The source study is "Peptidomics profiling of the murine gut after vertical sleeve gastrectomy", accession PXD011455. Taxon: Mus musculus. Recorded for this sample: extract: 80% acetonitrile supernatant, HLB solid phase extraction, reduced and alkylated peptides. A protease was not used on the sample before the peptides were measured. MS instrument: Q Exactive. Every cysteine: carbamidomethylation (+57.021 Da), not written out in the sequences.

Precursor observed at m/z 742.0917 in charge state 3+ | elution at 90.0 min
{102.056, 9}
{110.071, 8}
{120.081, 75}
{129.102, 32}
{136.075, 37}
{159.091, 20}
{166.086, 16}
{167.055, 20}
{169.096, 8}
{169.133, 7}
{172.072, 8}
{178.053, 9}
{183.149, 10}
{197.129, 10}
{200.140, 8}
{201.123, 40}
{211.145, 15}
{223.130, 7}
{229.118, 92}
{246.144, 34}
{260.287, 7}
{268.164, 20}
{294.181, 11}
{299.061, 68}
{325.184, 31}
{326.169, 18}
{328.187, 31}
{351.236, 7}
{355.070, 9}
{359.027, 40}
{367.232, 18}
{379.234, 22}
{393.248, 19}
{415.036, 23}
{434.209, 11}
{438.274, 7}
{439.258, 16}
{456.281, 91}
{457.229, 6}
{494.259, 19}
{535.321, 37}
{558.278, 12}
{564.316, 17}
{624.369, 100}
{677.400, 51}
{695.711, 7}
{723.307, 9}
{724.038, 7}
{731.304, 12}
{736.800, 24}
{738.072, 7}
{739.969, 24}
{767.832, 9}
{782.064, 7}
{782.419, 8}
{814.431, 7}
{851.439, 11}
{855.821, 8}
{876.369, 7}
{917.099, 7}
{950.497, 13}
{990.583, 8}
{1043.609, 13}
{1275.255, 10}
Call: DLVETPPVVGNLPVAVPAPLNL
Reliability: very likely
PTMs: none
Molecular formula: C103H170N24O30
Precursor error: +0.8 ppm
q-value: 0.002
Source protein: BPI fold containing family B, member 9B (Bpifb9b, A2AJD1)
Residues: 19-40
Assigned peaks: 624.369 (y6), 229.118 (b2), 456.281 (y4), 201.123 (a2), 535.321 (internal-PVAVPA), 246.144 (y2), 325.184 (internal-NLP), 328.187 (b3), 379.234 (internal-PAPL), 268.164 (internal-PVA), 393.248 (internal-PPVV), 367.232 (internal-PVAV), 564.316 (internal-PPVVGN), 439.258 (y4-NH3), 558.278 (b5), 294.181 (internal-PPV), 102.056 (imm E), 438.274 (y4-H2O), 457.229 (b4)